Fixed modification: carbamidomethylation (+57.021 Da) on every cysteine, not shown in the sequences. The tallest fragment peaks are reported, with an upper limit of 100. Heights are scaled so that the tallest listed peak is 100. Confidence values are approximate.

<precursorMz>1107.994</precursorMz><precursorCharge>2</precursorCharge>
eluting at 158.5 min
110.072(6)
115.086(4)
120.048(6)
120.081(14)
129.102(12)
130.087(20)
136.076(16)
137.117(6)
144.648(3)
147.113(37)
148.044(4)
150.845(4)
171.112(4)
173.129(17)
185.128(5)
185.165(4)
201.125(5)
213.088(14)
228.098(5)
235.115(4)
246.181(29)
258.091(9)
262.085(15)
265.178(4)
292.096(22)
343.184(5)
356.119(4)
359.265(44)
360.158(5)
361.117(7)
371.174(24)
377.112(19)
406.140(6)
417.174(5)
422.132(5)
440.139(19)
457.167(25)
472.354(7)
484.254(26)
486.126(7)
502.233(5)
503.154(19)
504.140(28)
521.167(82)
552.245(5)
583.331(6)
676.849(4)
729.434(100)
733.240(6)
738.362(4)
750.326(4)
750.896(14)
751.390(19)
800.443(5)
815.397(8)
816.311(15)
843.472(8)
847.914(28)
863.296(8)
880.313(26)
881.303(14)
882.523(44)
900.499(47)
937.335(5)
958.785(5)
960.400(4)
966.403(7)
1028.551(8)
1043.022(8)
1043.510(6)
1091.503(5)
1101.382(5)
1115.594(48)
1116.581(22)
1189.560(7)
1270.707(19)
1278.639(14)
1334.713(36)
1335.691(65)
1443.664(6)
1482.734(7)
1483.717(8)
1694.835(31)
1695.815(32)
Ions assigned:
729.43  y6
521.17  b5
1115.59  y10
900.50  y8
359.27  y3
147.11  y1
1694.84  y15
246.18  y2
504.14  b5-NH3
847.91  y15^2+
880.31  b8
457.17  b5-CH4SO
371.17  int. PCI
292.10  b3
130.09  y1-NH3
503.15  b5-H2O
377.11  int. M(ox)ND
136.08  imm(Y)
816.31  b8-CH4SO
262.09  int. M(ox)N
213.09  int. DP
120.08  imm(F)
1278.64  y11
129.10  y1-H2O
258.09  int. PC
1028.55  y9
863.30  b8-NH3
843.47  y7
472.35  y4
1482.73  y13
406.14  b4
583.33  int. PCILV
733.24  b7
228.10  b3-CH4SO
360.16  int. PDF
937.34  b9
Peptide matches:
1. SGM(ox)NDPDFGYSQGNPCILVK - 99%
Calculated mass: 2213.9722 Da | Share of listed intensity explained: 61% | Bonds covered: 15 of 19 | Taxon: Homo sapiens | Order not fixed by the main ion series: S1-M3, P6-D7, P15-C16

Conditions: The sample analysed here came from Homo sapiens. Experimental condition: material: formalin-fixed paraffin-embedded tumor tissue; clinical group: diffuse large B-cell lymphoma; mixed: patient tumor and super-SILAC cell line standard; extract: tryptic peptides, strong anion exchange fractionation. Tandem mass spectra were obtained by HCD.